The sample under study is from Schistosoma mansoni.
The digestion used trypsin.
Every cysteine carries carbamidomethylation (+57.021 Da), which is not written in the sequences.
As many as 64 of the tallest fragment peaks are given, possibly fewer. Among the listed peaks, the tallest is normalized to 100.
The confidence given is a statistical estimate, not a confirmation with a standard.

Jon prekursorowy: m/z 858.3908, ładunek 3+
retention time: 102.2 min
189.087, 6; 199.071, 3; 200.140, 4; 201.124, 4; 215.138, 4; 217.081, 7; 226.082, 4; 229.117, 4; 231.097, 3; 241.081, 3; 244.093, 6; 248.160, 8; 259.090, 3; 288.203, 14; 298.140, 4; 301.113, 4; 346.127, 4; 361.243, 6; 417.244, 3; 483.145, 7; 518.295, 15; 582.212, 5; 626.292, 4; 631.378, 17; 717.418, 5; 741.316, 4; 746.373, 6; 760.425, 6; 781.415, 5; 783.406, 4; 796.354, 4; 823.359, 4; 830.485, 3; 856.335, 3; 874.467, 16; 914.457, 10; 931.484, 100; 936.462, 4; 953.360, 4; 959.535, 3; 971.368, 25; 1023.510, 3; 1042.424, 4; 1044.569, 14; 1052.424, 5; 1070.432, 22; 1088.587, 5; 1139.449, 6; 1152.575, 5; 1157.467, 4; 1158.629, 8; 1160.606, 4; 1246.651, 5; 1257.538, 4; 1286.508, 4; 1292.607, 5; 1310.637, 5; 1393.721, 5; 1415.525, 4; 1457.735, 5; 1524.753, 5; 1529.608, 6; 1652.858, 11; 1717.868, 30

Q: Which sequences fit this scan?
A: STSNVHDDDVSEENIGNEITEIR
Confidence in the match: confident, 99%

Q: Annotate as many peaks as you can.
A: y2 at 288.20 | y3 at 417.24 | y4 at 518.30 | y5 at 631.38 | y6 at 760.43 | y7 at 874.47 | y8 at 931.48 | y9 at 1044.57 | y10 at 1158.63 | b2 at 189.09 | b6 at 626.29 | b7 at 741.32 | b8 at 856.34 | b9 at 971.37 | b10 at 1070.43 | b11 at 1157.47 | b12 at 1286.51 | b14 at 1529.61 | y8-NH3 at 914.46 | b9-H2O at 953.36 | b10-H2O at 1052.42 | b11-H2O at 1139.45 | internal-SE-H2O at 199.07 | internal-IT at 215.14 | internal-SE at 217.08 | internal-EN-H2O at 226.08 | internal-TE at 231.10 | internal-EE-H2O at 241.08 | internal-EN at 244.09 | internal-EE at 259.09 | internal-GNE at 301.11 | internal-SEE at 346.13 | internal-HDDD at 483.15

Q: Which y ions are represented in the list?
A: y2, y3, y4, y5, y6, y7, y8, y9 and y10.

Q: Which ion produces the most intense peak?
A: The annotation at m/z 931.484 is y8, which stands for the last 8 residues (GNEITEIR), charge 1+.